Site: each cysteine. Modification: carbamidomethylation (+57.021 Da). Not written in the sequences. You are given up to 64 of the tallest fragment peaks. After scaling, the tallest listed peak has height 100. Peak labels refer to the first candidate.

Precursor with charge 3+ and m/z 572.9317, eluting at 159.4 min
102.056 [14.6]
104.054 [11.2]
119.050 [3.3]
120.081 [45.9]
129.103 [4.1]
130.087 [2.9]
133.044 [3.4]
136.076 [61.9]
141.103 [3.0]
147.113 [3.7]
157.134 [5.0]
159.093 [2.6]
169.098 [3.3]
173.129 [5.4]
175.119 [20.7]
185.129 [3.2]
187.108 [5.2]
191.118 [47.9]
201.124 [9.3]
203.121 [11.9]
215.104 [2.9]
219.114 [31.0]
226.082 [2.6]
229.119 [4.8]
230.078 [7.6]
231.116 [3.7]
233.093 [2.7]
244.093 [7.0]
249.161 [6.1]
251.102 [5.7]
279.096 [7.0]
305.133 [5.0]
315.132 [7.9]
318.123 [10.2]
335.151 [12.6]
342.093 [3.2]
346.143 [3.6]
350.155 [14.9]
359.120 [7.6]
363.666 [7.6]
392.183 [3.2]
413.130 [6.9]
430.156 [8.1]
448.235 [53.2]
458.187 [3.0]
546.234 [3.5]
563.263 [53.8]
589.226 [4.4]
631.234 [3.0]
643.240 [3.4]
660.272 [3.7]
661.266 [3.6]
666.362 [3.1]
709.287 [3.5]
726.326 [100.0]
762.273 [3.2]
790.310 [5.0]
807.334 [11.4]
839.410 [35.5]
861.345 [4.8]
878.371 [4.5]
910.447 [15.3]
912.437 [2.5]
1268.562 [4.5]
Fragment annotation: 175.119: y1 +R, 335.151: y2 +C, 448.235: y3 +I, 563.263: y4 +D, 726.326: y5 +Y, 363.666: y5++, 839.410: y6 +I, 910.447: y7 +A, 1268.562: y10 +DNE, 219.114: b2 +AF, 350.155: b3 +M, 807.334: b7, 878.371: b8 +A, 318.123: y2-NH3, 546.234: b5-H2O, 661.266: b6-NH3, 790.310: b7-NH3, 861.345: b8-NH3, 191.118: a2, 157.134: internal-AI-CO, 185.129: internal-AI, 187.108: internal-VD-CO, 201.124: internal-DI-CO, 203.121: internal-MV-CO, 215.104: internal-VD, 226.082: internal-NE-H2O, 229.119: internal-DI, 230.078: internal-DN, 231.116: internal-MV, 244.093: internal-NE, 251.102: internal-YD-CO, 279.096: internal-YD, 315.132: internal-NEA, 346.143: internal-MVD, 359.120: internal-DNE, 392.183: internal-IYD, 430.156: internal-DNEA, 458.187: internal-VDNE, 102.056: E immonium, 104.054: M immonium, 120.081: F immonium, 133.044: C(cam) immonium, 136.076: Y immonium
Best candidate: AFMVDNEAIYDICR (prob. 99%)
Elemental formula: C74H113N19O24S2
Precursor mass error: +5.0 ppm
Bonds covered: 10 of 13
Measured neutral mass: 1715.773 Da
Order not shown by the fragments: A1-F2, D5-E7

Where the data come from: The material is from Homo sapiens. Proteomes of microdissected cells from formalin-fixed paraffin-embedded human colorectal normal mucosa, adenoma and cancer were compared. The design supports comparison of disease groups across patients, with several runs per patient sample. The sample: material: colorectal tissue, microdissected cells (FFPE); clinical group: adenoma. Fragment ions were generated by HCD.